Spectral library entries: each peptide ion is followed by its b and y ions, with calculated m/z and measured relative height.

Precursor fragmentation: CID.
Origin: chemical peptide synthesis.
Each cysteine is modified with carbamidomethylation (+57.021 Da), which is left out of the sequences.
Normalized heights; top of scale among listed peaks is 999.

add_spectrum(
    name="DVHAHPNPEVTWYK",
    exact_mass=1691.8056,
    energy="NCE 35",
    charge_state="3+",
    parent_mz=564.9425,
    mzs=np.array([212.103, 215.103, 310.176, 329.159, 352.162, 386.180, 423.199, 434.707, 461.737, 496.255, 499.228, 518.759, 548.762, 560.258, 597.303, 599.286, 635.814, 657.310, 671.333, 692.326, 696.372, 739.862, 771.353, 773.857, 825.414, 868.406, 922.467, 1036.510, 1133.563]),
    intensities=np.array([183, 42, 70, 42, 113, 703, 197, 42, 703, 56, 225, 56, 113, 42, 155, 56, 70, 28, 310, 70, 197, 535, 324, 183, 42, 14, 999, 28, 56]),
    ion=["b4²⁺", "b2", "y2", "b6²⁺", "b3", "b7²⁺", "b4", "b8²⁺", "y7²⁺", "y3", "b9²⁺", "y8²⁺", "b10²⁺", "b5", "y4", "b11²⁺", "y10²⁺", "b6", "y11²⁺", "b12²⁺", "y5", "y12²⁺", "b7", "b13²⁺", "y6", "b8", "y7", "y8", "y9"]
)

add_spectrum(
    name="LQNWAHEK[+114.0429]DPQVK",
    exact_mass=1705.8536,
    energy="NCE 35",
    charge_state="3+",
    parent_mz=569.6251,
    mzs=np.array([242.150, 356.193, 471.293, 542.272, 547.783, 561.278, 583.302, 586.320, 618.791, 676.341, 731.347, 733.363, 780.881, 797.392, 828.457]),
    intensities=np.array([80, 20, 280, 30, 70, 40, 80, 10, 290, 100, 10, 999, 20, 40, 10]),
    ion=["b2", "b3", "y4", "b4", "y8²⁺", "b8²⁺", "y9²⁺", "y5", "b9²⁺", "y10²⁺", "b11²⁺", "y11²⁺", "b12²⁺", "y12²⁺", "y6"]
)

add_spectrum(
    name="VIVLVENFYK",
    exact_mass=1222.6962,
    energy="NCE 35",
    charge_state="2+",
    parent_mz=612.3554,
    mzs=np.array([213.160, 310.176, 312.228, 425.312, 457.245, 506.279, 524.381, 562.821, 571.287, 653.423, 700.330, 767.466, 799.398, 912.483, 914.535, 1011.551, 1077.598, 1124.635]),
    intensities=np.array([360, 110, 400, 340, 80, 310, 300, 10, 220, 130, 689, 40, 839, 649, 100, 999, 120, 10]),
    ion=["b2", "y2", "b3", "b4", "y3", "y8²⁺", "b5", "y9²⁺", "y4", "b6", "y5", "b7", "y6", "y7", "b8", "y8", "b9", "y9"]
)

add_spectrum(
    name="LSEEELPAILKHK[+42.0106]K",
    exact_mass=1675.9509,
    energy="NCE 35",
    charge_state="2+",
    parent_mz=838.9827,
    mzs=np.array([317.218, 330.166, 454.277, 459.209, 488.819, 545.361, 582.372, 588.251, 609.882, 674.403, 680.877, 695.456, 701.335, 738.925, 765.930, 782.441, 798.388, 808.540, 869.425, 879.577, 976.630, 982.509, 1089.714, 1095.593, 1218.757, 1223.688, 1347.799, 1530.853]),
    intensities=np.array([40, 10, 130, 40, 30, 40, 70, 70, 30, 100, 10, 160, 80, 70, 200, 60, 30, 60, 60, 40, 999, 90, 150, 50, 60, 20, 20, 20]),
    ion=["y2", "b3", "y3", "b4", "y8²⁺", "y9²⁺", "y4", "b5", "y10²⁺", "y11²⁺", "b12²⁺", "y5", "b6", "y12²⁺", "b13²⁺", "y13²⁺", "b7", "y6", "b8", "y7", "y8", "b9", "y9", "b10", "y10", "b11", "y11", "b13"]
)

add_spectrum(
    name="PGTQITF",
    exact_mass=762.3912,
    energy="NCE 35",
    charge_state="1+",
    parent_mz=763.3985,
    mzs=np.array([256.129, 267.134, 380.218, 384.188, 497.272, 508.277, 598.320, 609.324, 666.346]),
    intensities=np.array([90, 20, 20, 689, 999, 30, 829, 30, 30]),
    ion=["b3", "y2", "y3", "b4", "b5", "y4", "b6", "y5", "y6"]
)

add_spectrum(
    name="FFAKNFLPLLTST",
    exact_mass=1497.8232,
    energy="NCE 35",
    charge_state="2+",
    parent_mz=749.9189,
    mzs=np.array([308.145, 421.229, 483.266, 494.276, 534.313, 567.332, 596.350, 608.319, 631.366, 646.874, 676.385, 690.390, 755.388, 868.472, 891.519, 965.524, 1005.562, 1078.608, 1133.656, 1191.693, 1292.740]),
    intensities=np.array([40, 20, 20, 30, 10, 40, 110, 20, 949, 220, 40, 140, 20, 999, 20, 10, 20, 100, 20, 220, 60]),
    ion=["y3", "y4", "b8²⁺", "b4", "y5", "y10²⁺", "b10²⁺", "b5", "y6", "b11²⁺", "y12²⁺", "b12²⁺", "b6", "b7", "y8", "b8", "y9", "b9", "y10", "b10", "b11"]
)

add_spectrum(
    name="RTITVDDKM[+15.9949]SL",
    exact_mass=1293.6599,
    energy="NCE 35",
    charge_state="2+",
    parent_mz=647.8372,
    mzs=np.array([219.134, 258.156, 286.182, 343.695, 366.169, 371.240, 412.197, 462.721, 465.256, 472.288, 494.264, 519.263, 538.774, 569.787, 571.356, 582.290, 609.291, 686.383, 724.318, 801.410, 823.387, 924.434, 929.505, 1076.541, 1138.566]),
    intensities=np.array([25, 25, 25, 37, 136, 99, 25, 12, 25, 86, 185, 25, 358, 62, 358, 185, 666, 752, 123, 456, 37, 49, 999, 25, 12]),
    ion=["y2", "b2", "b5²⁺", "b6²⁺", "y3", "b3", "y7²⁺", "y8²⁺", "b8²⁺", "b4", "y4", "y9²⁺", "b9²⁺", "y10²⁺", "b5", "b10²⁺", "y5", "b6", "y6", "b7", "y7", "y8", "b8", "b9", "y10"]
)

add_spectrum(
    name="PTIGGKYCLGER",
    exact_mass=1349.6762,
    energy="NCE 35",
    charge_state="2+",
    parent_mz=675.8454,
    mzs=np.array([199.108, 304.162, 312.192, 361.183, 369.213, 426.235, 463.232, 474.267, 491.742, 520.253, 554.330, 576.795, 588.790, 627.319, 634.298, 717.393, 797.361, 877.424, 925.456, 982.477, 990.508, 1039.499, 1047.529, 1152.583, 1176.572, 1253.631]),
    intensities=np.array([20, 20, 20, 100, 30, 10, 20, 80, 40, 210, 190, 999, 10, 519, 280, 50, 759, 30, 140, 290, 60, 829, 20, 190, 110, 30]),
    ion=["b2", "y2", "b3", "y3", "b4", "b5", "y7²⁺", "y4", "y8²⁺", "y9²⁺", "b6", "y10²⁺", "b11²⁺", "y11²⁺", "y5", "b7", "y6", "b8", "y7", "y8", "b9", "y9", "b10", "y10", "b11", "y11"]
)

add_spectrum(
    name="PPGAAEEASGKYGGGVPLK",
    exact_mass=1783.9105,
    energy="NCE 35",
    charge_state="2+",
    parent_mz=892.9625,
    mzs=np.array([323.171, 357.250, 394.208, 456.318, 488.285, 513.340, 523.251, 567.319, 570.361, 579.775, 608.286, 627.382, 631.841, 636.796, 652.294, 665.307, 696.362, 714.841, 723.331, 731.880, 763.368, 767.399, 790.446, 795.910, 810.363, 819.910, 844.436, 867.384, 918.541, 975.562, 995.479, 1062.594, 1133.631, 1158.543, 1215.564, 1262.674, 1272.585, 1329.607, 1391.717, 1428.675, 1462.754, 1533.791, 1590.812]),
    intensities=np.array([30, 380, 50, 20, 20, 20, 120, 20, 40, 20, 20, 130, 20, 40, 130, 40, 20, 100, 140, 20, 70, 30, 150, 400, 150, 340, 769, 70, 30, 120, 150, 160, 190, 80, 40, 130, 50, 60, 70, 999, 40, 20, 30]),
    ion=["b4", "y3", "b5", "y4", "y10²⁺", "y5", "b6", "y12²⁺", "y6", "b12²⁺", "b13²⁺", "y7", "y13²⁺", "b14²⁺", "b7", "b15²⁺", "y14²⁺", "b16²⁺", "b8", "y15²⁺", "b17²⁺", "y16²⁺", "y8", "y17²⁺", "b9", "b18²⁺", "y18²⁺", "b10", "y9", "y10", "b11", "y11", "y12", "b12", "b13", "y13", "b14", "b15", "y14", "b16", "y15", "y16", "y17"]
)